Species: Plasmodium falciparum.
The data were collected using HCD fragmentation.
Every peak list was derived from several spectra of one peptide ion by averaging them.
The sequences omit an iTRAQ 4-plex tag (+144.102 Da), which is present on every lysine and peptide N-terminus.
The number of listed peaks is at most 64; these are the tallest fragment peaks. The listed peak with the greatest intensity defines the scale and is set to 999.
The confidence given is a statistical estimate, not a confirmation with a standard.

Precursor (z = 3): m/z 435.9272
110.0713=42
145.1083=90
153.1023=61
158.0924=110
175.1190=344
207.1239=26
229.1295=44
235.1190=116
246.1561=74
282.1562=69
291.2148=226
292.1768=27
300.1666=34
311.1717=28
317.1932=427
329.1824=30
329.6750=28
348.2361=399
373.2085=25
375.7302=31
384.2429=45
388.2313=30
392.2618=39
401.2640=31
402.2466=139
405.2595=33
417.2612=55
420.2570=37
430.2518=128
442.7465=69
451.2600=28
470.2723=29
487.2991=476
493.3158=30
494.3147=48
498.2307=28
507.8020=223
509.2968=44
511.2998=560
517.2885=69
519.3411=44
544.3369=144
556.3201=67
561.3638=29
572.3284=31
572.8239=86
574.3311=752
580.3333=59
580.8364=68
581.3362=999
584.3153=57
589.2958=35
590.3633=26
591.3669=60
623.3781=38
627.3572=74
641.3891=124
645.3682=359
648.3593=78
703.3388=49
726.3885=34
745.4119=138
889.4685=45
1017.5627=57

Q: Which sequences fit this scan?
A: FLRPHYGK [near certain]

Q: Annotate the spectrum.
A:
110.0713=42 imm(H)
145.1083=90 cleaved tag
153.1023=61 ?
158.0924=110 ?
175.1190=344 ?
207.1239=26 ?
229.1295=44 ?
235.1190=116 ?
246.1561=74 ?
282.1562=69 ?
291.2148=226 y1
292.1768=27 b1
300.1666=34 ?
311.1717=28 ?
317.1932=427 ?
329.1824=30 ?
329.6750=28 ?
348.2361=399 y2
373.2085=25 y5++
375.7302=31 ?
384.2429=45 ?
388.2313=30 ?
392.2618=39 ?
401.2640=31 ?
402.2466=139 ?
405.2595=33 b2
417.2612=55 ?
420.2570=37 ?
430.2518=128 p-NH3+++
442.7465=69 y6-NH3++
451.2600=28 y6++
470.2723=29 ?
487.2991=476 ?
493.3158=30 ?
494.3147=48 ?
498.2307=28 ?
507.8020=223 y7++
509.2968=44 ?
511.2998=560 y3
517.2885=69 ?
519.3411=44 ?
544.3369=144 b3-NH3
556.3201=67 ?
561.3638=29 b3
572.3284=31 ?
572.8239=86 ?
574.3311=752 ?
580.3333=59 ?
580.8364=68 ?
581.3362=999 ?
584.3153=57 ?
589.2958=35 ?
590.3633=26 ?
591.3669=60 ?
623.3781=38 ?
627.3572=74 ?
641.3891=124 b4-NH3
645.3682=359 ?
648.3593=78 y4
703.3388=49 ?
726.3885=34 ?
745.4119=138 y5
889.4685=45 ?
1017.5627=57 ?

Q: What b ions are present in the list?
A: b1, b2 and b3.

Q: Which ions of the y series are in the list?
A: y1, y2, y3, y4, y5, y6 and y7.

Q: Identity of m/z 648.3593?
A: m/z: 648.3593 | Ion: y4 | Description: the last 4 residues (HYGK), charge 1+